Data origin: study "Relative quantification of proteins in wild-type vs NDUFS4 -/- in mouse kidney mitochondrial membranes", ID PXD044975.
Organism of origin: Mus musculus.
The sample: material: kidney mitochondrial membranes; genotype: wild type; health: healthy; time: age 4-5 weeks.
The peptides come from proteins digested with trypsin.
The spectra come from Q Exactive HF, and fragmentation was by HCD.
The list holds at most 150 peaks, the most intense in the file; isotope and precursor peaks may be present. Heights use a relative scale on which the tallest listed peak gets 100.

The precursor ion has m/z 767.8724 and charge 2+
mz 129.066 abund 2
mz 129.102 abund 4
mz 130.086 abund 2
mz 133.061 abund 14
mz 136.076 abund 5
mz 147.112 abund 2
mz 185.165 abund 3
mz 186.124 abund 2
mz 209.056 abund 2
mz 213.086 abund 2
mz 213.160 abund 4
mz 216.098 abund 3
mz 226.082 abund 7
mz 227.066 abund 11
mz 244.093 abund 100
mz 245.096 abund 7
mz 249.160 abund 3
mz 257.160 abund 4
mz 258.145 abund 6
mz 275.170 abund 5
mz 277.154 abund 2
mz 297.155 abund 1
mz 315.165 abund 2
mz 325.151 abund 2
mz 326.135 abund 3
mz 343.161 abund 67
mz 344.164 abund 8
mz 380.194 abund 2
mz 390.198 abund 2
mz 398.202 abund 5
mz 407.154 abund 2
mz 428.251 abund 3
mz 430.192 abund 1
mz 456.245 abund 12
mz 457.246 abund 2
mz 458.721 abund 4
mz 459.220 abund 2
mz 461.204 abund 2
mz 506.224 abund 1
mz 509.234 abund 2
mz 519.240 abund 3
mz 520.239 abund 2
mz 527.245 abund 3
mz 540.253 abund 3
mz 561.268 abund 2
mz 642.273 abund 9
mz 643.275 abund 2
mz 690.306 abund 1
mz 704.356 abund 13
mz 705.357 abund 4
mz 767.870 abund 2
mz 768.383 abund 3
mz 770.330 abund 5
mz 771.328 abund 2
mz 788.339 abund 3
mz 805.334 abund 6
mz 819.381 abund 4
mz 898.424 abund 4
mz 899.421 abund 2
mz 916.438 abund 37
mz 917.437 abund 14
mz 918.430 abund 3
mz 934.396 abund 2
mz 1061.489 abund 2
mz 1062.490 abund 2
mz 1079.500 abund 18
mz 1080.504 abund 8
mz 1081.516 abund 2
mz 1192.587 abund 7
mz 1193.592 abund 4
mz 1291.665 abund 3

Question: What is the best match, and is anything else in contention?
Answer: DQVIYPDGKEDQK
Estimated confidence: near certain, 99%

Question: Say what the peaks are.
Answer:
  244.093 b2
  343.161 b3
  916.438 y8
  1079.500 y9
  917.437 y8 isotope
  704.356 y6
  456.245 b4
  227.066 b2-NH3
  642.273 internal PDGKED
  344.164 b3 isotope
  1080.504 y9 isotope
  1192.587 y10
  226.082 b2-H2O
  245.096 b2 isotope
  258.145 y2-NH3
  398.202 internal PDGK
  275.170 y2
  136.076 Imm-Y
  898.424 y8-H2O
  458.721 y8 2+
  257.160 y2-H2O
  819.381 y7
  1193.592 y10 isotope
  129.102 y1-H2O
  705.357 y6 isotope
  213.160 internal VI
  519.240 y4
  326.135 b3-NH3
  185.165 internal VI-CO
  527.245 internal PDGKE
  249.160 internal IY-CO
  216.098 a2
  540.253 y9 2+
  428.251 a4
  130.086 y1-NH3
  390.198 y3
  1062.490 y9-H2O isotope
  277.154 internal IY
  899.421 y8-H2O isotope
  1061.489 y9-H2O
  643.275 internal PDGKED isotope
  315.165 a3
  325.151 b3-H2O
  767.870 prec 2+
  459.220 y8 2+ isotope
  186.124 internal GK
  457.246 b4 isotope
  213.086 internal PD
  147.112 y1
  520.239 y4 isotope
  1081.516 y9 2nd isotope
  430.192 internal DGKE

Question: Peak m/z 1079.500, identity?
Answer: m/z 1079.500 is identified as y9, representing the last 9 residues (YPDGKEDQK), charge 1+.